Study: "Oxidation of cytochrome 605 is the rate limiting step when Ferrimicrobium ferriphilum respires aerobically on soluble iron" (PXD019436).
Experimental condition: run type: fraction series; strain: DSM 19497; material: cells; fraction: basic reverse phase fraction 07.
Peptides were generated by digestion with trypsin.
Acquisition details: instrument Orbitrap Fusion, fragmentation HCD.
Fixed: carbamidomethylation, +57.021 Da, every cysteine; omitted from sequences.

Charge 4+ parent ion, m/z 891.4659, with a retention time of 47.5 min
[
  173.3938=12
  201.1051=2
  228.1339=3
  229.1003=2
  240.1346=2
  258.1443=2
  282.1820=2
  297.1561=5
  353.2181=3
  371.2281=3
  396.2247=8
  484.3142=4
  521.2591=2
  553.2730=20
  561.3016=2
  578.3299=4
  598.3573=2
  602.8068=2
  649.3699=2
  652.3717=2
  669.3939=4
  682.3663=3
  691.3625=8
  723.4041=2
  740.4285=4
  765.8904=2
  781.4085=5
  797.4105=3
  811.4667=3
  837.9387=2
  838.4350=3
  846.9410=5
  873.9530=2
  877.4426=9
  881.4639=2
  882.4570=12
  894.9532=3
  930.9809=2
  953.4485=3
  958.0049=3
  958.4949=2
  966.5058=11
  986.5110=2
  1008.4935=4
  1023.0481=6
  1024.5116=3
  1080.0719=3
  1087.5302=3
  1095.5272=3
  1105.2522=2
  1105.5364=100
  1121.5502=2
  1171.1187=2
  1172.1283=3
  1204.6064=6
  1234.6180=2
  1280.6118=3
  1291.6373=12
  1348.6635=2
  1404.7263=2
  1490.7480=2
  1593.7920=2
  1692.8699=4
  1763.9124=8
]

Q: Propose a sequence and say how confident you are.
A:
1. AVSLLNAAAGN(deam)GIAHTMVAPALNLSVPMWGLSGTEK (confidence 0.85)
2. none of these (confidence 0.15)

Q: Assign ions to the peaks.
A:
| m/z | ion |
|---|---|
| 201.1051 | int(PM-CO) |
| 228.1339 | int(LN) |
| 229.1003 | int(PM) |
| 240.1346 | b3-H2O |
| 258.1443 | b3 |
| 282.1820 | int(PAL) |
| 353.2181 | b4-H2O |
| 371.2281 | b4 |
| 396.2247 | int(PALN) |
| 484.3142 | b5 |
| 521.2591 | y5 |
| 553.2730 | y10++ |
| 598.3573 | b6 |
| 602.8068 | y11++ |
| 652.3717 | b7-NH3 |
| 669.3939 | b7 |
| 691.3625 | y7 |
| 723.4041 | b8-NH3 |
| 740.4285 | b8 |
| 797.4105 | b17++ |
| 811.4667 | b9 |
| 837.9387 | b18-H2O++ |
| 838.4350 | b18-NH3++ |
| 846.9410 | b18++ |
| 873.9530 | b19-NH3++ |
| 877.4426 | y8 |
| 882.4570 | b19++ |
| 930.9809 | b20++ |
| 958.0049 | b21-NH3++ |
| 966.5058 | b21++ |
| 1008.4935 | y9 |
| 1023.0481 | b22++ |
| 1080.0719 | b23++ |
| 1087.5302 | y10-H2O |
| 1105.5364 | y10 |
| 1171.1187 | b25-H2O++ |
| 1204.6064 | y11 |
| 1291.6373 | y12 |
| 1404.7263 | y13 |
| 1593.7920 | b17 |
| 1692.8699 | b18 |
| 1763.9124 | b19 |